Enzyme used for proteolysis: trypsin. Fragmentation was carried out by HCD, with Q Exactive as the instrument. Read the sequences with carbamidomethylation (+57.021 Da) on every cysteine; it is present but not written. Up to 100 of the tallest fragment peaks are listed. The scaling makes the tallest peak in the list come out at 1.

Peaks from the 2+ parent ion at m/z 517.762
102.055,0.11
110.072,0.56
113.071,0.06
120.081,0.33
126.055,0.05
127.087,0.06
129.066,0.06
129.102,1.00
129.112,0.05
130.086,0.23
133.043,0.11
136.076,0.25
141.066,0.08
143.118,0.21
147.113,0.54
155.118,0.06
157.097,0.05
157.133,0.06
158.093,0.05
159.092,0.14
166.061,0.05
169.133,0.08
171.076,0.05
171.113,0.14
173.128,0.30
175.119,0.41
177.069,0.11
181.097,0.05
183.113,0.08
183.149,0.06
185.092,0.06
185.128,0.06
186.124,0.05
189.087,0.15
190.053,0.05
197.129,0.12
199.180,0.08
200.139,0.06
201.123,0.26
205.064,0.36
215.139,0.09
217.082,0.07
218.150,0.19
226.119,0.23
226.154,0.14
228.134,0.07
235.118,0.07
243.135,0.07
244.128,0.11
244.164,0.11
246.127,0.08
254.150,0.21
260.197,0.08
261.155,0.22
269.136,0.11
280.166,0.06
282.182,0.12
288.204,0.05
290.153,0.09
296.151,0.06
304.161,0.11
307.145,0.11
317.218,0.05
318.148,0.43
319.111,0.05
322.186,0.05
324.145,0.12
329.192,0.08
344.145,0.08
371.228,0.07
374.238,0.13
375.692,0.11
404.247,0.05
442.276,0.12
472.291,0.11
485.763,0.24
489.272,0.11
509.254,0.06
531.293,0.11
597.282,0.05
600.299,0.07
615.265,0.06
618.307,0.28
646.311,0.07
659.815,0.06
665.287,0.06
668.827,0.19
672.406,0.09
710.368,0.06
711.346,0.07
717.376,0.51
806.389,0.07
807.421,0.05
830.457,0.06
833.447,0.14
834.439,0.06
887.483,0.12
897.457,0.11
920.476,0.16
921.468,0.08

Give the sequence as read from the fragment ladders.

The precursor has m/z 517.762 and charge 2+, which gives a neutral mass of 1033.509 Da.

For the y series, read from the C-terminus and start from water plus a proton (19.018):
y1 147.113: +128.095 = K
y2 261.155: +114.042 = N
y3 374.238: +113.083 = L/I
y4 489.272: +115.034 = D
y5 618.307: +129.035 = E
y6 717.376: +99.069 = V
y7 830.457: +113.081 = L/I
y8 887.483: +57.026 = G
Going from the last y ion to the whole peptide (MH+): 147.03 = M(+15.99)

b ions in order from the N-terminus, measured from a proton (1.007):
b2 205.064: +204.057 = tentatively G + M(+15.99), order unknown
b3 318.148: +113.084 = L/I

Peptide matched to the spectrum: M[+15.9949]GLVEDLNK, computed mass 1033.511 Da. The ladders do not distinguish L from I.

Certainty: 99%
Marked peaks:
147.11  y1 +K
261.16  y2 +N
374.24  y3 +L
489.27  y4 +D
618.31  y5 +E
717.38  y6 +V
830.46  y7 +L
887.48  y8 +G
205.06  b2 +M[+15.9949]G
318.15  b3 +L
129.10  y1-H2O
130.09  y1-NH3
244.13  y2-NH3
600.30  y5-H2O
141.07  b2-CH4SO
254.15  b3-CH4SO
710.37  b7-CH4SO
177.07  a2
290.15  a3
485.76  precursor-CH4SO^2
509.25  precursor-NH3^2
344.15  int. VED
102.06  E immonium